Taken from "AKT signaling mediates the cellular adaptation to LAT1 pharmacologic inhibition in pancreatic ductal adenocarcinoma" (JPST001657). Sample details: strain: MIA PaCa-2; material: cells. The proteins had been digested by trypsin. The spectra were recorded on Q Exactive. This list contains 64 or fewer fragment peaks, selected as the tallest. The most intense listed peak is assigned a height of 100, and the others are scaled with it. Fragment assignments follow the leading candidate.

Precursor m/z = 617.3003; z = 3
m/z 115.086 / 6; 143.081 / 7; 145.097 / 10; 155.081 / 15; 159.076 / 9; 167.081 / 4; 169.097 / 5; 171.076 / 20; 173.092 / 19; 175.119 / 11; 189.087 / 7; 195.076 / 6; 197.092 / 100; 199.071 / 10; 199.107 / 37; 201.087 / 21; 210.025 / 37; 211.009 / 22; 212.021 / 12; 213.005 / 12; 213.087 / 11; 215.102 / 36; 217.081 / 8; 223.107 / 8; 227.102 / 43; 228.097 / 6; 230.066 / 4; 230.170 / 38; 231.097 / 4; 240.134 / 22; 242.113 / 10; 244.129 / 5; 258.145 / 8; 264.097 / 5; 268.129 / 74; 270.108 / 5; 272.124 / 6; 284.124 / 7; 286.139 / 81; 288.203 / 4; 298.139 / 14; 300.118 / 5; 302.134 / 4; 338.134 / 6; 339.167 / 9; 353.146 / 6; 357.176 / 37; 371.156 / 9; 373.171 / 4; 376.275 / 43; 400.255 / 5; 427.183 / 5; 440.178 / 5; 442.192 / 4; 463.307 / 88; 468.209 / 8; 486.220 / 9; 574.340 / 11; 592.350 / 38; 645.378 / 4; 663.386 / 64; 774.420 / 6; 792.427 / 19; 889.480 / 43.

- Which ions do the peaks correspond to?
  - y1, 376.275
- y2, 463.307
- y3, 592.350
- y4, 663.386
- y5, 792.427
- y6, 889.480
- b2, 215.102
- b3, 286.139
- b4, 357.176
- b5, 486.220
- y3-18, 574.340
- y4-18, 645.378
- y5-18, 774.420
- b2-18, 197.092
- b3-18, 268.129
- b4-18, 339.167
- b5-18, 468.209
- a3, 258.145
- int. AA-28, 115.086
- int. AA, 143.081
- int. TA-28, 145.097
- int. TA-18, 155.081
- int. SA, 159.076
- int. TS-18, 171.076
- int. TA, 173.092
- int. TS, 189.087
- int. SE-18, 199.071
- int. EP-28, 199.107
- int. AE, 201.087
- int. ET-18, 213.087
- int. SE, 217.081
- int. EP, 227.102
- int. ET, 231.097
- int. TAA, 244.129
- int. AAE, 272.124
- int. AET-18, 284.124
- int. PEA, 298.139
- int. AET, 302.134
- int. TAAE, 373.171
- int. EPEA, 427.183
- cleaved tag, 230.170

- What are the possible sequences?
  [Acetyl]-ATAAETSASEPEAESK[TMT6plex] - 99%